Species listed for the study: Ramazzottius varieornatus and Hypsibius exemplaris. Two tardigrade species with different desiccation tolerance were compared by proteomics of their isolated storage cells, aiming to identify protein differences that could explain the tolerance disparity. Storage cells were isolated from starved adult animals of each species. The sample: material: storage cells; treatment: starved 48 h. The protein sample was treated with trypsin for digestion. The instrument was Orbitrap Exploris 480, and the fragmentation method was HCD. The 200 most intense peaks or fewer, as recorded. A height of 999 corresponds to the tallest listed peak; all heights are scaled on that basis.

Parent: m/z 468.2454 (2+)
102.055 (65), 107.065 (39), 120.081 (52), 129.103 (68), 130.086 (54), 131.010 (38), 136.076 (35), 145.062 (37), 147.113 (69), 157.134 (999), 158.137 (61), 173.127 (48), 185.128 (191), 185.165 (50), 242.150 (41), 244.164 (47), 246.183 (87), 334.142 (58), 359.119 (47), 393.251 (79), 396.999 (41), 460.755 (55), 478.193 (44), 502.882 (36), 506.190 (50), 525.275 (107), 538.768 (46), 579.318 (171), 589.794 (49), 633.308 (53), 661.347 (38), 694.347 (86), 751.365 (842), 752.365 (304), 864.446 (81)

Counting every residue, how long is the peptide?
Peptide length = 9 residues.

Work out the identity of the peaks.
147.113 [y1] | 246.183 [y2] | 393.251 [y3] | 579.318 [y5] | 694.347 [y6] | 751.365 [y7] | 864.446 [y8] | 185.128 [b2] | 242.150 [b3] | 129.103 [y1-H2O] | 130.086 [y1-NH3] | 157.134 [a2] | 334.142 [internal GEF] | 359.119 [internal GDGE] | 102.055 [imm. E] | 120.081 [imm. F] | 158.137 [a2 iso1] | 752.365 [y7 iso1]

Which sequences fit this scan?
  ALGDGEFVK - almost certain

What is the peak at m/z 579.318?
The ion y5 gives the peak at m/z 579.318; it corresponds to the last 5 residues (GEFVK), charge 1+.